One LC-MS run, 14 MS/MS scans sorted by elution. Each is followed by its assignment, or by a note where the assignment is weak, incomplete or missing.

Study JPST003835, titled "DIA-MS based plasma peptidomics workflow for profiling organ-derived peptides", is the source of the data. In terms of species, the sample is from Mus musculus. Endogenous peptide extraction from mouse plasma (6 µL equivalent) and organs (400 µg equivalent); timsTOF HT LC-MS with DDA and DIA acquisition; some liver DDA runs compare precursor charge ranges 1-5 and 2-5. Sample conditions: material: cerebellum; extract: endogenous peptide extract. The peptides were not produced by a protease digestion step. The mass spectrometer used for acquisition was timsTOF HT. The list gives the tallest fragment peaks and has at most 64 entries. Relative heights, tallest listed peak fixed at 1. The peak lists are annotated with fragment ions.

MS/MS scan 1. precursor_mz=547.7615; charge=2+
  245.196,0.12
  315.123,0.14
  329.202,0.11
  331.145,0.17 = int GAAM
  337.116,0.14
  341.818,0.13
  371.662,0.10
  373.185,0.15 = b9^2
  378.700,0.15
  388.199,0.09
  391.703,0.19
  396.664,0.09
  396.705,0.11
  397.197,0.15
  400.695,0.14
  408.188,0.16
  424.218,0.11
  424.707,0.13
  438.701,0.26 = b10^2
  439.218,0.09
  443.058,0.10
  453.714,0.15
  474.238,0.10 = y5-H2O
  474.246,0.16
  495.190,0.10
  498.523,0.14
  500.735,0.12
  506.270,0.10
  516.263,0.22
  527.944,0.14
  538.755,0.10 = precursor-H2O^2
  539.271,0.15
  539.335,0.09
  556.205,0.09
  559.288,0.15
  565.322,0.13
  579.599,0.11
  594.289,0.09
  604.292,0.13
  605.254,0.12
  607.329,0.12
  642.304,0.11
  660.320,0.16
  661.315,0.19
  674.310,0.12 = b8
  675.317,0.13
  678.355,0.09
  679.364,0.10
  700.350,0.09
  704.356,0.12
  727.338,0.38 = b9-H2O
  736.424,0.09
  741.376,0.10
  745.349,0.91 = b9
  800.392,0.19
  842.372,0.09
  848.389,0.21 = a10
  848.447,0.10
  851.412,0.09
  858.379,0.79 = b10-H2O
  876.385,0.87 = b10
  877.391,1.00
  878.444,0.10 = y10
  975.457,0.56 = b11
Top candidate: ESGSGKGAAMVT (prob. 0.90)
Molecular formula: C43H75N13O18S
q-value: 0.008

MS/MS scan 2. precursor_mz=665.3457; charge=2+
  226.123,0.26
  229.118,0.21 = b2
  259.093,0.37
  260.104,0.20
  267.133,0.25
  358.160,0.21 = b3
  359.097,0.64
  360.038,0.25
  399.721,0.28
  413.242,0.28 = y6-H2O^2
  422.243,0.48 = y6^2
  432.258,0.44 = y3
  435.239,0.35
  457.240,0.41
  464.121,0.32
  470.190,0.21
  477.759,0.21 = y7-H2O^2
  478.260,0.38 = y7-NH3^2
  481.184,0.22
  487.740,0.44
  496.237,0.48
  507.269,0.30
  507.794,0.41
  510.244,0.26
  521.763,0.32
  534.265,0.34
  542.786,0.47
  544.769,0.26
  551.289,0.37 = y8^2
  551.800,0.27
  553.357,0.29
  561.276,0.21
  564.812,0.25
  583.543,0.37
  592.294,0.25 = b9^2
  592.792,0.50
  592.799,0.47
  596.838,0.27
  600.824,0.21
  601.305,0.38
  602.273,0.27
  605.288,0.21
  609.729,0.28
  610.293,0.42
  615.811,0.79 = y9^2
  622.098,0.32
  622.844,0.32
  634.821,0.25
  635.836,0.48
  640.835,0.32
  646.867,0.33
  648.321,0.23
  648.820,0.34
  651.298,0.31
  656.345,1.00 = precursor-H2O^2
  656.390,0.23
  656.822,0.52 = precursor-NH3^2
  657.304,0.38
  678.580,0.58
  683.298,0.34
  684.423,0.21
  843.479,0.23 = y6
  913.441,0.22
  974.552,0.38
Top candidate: VEEEPWKREK (prob. 0.90)
Molecular formula: C59H92N16O19
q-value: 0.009

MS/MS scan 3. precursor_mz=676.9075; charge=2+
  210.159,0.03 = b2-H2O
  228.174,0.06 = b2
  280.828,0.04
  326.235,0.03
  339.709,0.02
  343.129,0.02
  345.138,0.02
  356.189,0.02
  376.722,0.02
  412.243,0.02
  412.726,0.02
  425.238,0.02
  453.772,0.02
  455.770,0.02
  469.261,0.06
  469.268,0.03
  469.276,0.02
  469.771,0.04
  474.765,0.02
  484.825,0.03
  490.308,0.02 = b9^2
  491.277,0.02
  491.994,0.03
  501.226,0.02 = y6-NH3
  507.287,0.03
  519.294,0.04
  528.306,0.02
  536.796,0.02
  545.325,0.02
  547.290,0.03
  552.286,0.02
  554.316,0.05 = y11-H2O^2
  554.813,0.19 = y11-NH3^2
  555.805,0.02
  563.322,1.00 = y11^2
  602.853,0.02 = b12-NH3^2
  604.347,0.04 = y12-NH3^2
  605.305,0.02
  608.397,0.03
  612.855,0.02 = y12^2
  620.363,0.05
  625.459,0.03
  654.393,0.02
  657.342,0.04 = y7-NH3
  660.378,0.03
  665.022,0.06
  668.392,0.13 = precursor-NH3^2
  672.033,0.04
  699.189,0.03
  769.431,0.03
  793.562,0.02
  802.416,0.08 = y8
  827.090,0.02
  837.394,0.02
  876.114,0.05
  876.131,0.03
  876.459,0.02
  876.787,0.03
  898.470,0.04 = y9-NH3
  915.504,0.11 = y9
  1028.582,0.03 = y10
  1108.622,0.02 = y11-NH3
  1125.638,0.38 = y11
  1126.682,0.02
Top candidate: KVPLIQRGSANGL (prob. 0.95)
Molecular formula: C59H105N19O17
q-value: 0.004

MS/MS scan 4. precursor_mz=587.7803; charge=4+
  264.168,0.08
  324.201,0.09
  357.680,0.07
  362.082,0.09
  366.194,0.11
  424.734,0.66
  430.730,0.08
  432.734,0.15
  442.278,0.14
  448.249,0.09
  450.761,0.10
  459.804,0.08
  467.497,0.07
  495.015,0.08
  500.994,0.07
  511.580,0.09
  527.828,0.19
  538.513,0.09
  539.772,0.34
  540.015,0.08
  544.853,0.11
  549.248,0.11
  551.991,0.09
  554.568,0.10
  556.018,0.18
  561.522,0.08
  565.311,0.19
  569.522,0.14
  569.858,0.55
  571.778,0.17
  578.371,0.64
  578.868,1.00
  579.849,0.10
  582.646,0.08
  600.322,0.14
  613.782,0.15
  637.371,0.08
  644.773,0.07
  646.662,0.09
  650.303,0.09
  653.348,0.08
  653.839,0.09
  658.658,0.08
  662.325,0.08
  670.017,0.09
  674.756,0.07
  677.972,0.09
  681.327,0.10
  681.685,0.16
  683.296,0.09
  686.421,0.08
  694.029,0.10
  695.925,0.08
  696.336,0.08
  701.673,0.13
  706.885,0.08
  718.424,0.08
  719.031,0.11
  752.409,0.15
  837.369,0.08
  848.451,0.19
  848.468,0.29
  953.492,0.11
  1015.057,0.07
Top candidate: no peptide assigned

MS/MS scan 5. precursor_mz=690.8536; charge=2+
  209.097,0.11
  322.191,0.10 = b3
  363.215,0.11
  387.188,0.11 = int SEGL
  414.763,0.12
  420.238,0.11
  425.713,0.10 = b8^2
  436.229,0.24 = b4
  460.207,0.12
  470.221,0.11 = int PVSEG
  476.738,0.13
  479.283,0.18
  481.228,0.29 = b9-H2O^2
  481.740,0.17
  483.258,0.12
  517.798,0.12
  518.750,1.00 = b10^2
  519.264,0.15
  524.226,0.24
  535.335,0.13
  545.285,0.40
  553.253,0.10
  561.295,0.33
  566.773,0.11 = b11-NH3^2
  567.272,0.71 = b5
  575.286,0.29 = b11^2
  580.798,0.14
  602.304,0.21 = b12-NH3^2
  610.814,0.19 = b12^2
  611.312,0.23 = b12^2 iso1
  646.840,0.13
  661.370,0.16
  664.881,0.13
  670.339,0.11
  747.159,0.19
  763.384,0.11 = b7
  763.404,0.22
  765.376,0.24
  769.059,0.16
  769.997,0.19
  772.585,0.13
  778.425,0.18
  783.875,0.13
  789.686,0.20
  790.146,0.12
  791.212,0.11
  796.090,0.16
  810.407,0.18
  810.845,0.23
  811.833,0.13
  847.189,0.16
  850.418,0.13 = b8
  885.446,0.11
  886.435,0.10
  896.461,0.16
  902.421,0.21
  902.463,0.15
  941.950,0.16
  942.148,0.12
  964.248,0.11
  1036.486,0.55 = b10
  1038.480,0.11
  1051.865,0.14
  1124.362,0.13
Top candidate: AHINMPVSEGLAAA (prob. 0.95)
Molecular formula: C59H97N17O19S
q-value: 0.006

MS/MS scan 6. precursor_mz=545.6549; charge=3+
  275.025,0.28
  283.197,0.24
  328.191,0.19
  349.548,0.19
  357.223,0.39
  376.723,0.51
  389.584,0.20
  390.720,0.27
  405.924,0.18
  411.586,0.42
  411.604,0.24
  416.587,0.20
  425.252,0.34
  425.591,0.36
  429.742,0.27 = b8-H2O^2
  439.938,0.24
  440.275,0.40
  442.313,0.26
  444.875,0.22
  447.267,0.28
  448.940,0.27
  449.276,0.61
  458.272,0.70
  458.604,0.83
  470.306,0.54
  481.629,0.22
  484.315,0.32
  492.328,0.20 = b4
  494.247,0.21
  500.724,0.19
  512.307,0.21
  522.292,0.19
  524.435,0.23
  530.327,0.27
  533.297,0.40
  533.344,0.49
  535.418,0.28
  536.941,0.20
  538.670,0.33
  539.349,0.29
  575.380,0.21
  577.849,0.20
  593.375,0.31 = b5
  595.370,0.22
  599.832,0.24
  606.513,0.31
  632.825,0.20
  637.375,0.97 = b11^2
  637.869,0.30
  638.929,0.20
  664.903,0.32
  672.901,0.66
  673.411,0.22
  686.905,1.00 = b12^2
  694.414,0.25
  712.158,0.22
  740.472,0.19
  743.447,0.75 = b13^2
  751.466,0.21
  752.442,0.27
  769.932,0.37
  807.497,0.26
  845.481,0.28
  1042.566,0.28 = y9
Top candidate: HLKLTPGELRQVLM (prob. 0.90)
Molecular formula: C73H127N21O19S
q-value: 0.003

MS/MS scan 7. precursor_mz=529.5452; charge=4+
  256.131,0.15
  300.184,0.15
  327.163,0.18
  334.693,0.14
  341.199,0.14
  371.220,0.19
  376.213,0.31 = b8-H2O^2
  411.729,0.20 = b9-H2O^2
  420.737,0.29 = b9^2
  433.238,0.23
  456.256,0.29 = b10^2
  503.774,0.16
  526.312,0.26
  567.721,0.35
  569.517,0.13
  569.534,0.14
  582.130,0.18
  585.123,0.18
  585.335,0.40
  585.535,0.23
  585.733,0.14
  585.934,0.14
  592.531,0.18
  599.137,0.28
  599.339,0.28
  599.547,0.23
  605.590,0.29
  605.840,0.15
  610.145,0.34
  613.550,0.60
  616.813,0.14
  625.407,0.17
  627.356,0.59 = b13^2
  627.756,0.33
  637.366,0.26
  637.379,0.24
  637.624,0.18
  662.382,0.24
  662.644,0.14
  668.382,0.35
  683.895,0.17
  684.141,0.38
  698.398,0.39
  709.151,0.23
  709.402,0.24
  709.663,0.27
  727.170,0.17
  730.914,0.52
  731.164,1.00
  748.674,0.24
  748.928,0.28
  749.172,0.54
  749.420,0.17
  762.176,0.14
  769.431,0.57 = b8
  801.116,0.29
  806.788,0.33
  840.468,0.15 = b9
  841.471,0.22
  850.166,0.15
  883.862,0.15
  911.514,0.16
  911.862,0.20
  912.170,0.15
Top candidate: AASRAVGRAAVRSAQRSGTSVG (prob. 0.55) / something else (prob. 0.45)

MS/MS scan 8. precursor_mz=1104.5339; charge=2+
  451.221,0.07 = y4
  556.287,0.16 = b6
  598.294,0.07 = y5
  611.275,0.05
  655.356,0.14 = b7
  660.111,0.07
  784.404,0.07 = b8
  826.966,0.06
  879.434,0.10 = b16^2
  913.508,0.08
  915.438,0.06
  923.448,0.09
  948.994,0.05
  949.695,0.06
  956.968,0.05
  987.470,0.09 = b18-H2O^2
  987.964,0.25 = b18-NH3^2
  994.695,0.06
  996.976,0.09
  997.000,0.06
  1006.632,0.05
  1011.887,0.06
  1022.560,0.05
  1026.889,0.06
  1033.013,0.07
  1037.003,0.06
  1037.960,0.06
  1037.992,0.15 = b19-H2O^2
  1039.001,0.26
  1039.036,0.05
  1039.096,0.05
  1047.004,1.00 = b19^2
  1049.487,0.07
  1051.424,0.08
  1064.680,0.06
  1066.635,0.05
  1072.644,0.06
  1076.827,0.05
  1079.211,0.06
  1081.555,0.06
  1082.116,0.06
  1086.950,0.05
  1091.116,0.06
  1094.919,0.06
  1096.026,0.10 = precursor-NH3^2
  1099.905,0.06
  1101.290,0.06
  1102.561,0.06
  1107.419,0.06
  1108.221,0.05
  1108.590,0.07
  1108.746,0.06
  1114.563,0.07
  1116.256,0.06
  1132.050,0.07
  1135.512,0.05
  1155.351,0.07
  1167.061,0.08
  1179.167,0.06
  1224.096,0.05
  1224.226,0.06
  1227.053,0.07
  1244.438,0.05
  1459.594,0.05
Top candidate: AGLGAWVEKPTEQDQFSFTP (prob. 0.90)
Molecular formula: C101H146N24O32
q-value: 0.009

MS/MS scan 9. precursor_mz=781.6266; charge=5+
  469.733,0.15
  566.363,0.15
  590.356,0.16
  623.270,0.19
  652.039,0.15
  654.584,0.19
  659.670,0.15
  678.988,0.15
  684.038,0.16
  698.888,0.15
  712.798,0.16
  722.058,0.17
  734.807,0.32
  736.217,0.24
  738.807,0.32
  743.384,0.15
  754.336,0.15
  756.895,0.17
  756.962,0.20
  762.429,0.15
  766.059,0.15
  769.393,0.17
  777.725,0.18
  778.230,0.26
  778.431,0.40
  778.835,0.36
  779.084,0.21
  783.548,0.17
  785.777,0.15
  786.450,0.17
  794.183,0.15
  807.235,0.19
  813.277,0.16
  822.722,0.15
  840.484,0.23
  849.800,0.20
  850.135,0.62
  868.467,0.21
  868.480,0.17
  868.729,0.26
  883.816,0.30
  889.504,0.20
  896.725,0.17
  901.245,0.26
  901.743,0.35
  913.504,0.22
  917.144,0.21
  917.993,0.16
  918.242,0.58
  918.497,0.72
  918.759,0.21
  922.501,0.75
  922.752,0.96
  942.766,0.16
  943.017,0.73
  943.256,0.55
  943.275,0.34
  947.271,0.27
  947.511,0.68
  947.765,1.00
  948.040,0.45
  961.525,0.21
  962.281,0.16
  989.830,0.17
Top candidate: not identified

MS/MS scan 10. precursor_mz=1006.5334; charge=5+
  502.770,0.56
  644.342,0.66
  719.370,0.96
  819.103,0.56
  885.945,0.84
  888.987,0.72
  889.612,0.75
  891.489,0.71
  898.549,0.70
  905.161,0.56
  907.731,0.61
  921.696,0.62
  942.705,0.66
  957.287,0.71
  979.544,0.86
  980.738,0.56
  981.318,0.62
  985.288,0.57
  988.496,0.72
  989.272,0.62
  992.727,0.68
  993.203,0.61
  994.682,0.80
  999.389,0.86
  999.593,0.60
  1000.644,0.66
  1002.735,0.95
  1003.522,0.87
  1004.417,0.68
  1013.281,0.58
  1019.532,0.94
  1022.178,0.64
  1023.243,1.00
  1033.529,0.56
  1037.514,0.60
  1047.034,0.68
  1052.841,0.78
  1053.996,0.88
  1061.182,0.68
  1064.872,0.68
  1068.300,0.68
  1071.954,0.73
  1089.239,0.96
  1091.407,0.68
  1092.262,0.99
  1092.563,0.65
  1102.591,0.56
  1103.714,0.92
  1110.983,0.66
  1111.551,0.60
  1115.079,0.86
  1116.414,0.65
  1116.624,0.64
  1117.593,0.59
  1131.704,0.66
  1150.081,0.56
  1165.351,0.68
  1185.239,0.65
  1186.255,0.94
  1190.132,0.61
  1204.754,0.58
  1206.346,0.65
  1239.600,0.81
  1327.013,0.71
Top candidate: no reliable match

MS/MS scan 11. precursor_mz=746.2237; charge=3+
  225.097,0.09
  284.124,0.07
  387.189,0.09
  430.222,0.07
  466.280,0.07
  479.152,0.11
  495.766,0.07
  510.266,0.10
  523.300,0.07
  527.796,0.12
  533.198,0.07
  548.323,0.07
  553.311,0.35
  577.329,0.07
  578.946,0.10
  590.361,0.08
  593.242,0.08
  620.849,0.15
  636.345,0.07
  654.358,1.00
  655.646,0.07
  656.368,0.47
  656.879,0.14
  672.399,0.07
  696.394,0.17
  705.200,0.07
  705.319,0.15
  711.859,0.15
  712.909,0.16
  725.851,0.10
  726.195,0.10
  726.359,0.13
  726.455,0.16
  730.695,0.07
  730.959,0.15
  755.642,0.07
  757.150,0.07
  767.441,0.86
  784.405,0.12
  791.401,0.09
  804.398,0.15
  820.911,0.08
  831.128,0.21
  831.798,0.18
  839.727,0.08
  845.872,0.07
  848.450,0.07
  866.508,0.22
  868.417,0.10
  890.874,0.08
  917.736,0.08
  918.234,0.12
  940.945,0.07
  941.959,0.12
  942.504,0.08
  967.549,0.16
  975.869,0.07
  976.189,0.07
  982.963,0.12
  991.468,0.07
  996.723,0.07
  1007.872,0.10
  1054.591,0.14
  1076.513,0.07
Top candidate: not identified

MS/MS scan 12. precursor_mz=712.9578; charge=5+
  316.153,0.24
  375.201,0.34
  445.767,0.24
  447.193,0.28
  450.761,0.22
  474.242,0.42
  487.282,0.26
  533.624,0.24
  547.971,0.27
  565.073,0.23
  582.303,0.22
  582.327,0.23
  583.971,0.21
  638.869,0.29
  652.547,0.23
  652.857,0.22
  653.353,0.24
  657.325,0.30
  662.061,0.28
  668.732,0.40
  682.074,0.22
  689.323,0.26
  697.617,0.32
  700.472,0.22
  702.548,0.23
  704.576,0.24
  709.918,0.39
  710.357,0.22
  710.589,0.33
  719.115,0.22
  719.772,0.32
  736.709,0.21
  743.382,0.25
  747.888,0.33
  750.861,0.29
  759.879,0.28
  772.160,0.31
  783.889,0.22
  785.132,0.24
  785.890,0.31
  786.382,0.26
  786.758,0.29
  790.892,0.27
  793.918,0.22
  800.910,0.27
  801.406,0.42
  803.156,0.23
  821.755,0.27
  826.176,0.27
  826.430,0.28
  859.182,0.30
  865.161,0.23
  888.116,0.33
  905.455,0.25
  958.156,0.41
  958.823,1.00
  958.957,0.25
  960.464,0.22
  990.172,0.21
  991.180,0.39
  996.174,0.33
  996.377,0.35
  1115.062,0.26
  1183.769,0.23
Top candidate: unidentified

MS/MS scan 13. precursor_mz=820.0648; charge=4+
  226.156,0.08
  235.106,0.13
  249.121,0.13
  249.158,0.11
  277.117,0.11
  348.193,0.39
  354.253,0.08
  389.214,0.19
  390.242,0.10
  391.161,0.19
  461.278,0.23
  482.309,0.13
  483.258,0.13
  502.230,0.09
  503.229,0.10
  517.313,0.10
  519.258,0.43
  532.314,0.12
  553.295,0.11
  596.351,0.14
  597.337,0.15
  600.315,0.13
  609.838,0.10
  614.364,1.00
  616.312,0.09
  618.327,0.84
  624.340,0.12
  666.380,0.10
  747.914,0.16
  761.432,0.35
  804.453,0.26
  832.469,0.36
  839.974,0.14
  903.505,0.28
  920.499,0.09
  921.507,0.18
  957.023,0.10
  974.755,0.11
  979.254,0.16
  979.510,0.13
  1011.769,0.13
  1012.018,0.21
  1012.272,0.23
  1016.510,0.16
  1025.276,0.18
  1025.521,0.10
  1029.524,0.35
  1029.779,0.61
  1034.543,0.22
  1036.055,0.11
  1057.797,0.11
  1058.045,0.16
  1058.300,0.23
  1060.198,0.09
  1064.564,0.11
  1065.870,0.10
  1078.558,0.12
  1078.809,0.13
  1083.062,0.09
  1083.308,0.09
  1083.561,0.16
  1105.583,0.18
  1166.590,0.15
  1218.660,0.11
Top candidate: not identified

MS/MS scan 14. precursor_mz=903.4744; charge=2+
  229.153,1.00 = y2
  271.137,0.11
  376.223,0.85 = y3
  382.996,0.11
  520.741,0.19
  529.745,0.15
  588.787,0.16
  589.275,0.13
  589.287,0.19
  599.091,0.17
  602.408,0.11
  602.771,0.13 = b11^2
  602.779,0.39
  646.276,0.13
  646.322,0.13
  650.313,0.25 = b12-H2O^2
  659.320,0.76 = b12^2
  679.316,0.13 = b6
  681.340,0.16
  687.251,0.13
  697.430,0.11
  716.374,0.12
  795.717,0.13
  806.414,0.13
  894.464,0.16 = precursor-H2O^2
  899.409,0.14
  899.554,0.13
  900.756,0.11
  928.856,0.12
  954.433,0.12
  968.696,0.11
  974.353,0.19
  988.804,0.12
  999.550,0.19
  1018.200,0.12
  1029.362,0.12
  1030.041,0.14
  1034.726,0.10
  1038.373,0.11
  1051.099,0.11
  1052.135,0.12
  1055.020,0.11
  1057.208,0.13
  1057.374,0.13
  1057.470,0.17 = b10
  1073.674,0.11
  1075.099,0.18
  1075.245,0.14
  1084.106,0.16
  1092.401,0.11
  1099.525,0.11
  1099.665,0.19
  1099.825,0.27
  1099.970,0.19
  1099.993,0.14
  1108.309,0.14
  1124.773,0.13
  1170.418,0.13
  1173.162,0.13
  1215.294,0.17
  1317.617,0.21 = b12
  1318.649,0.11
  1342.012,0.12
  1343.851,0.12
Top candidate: GGWKYSSFSGFLIFPL (prob. 0.85) / something else (prob. 0.15)
Molecular formula: C91H124N18O21
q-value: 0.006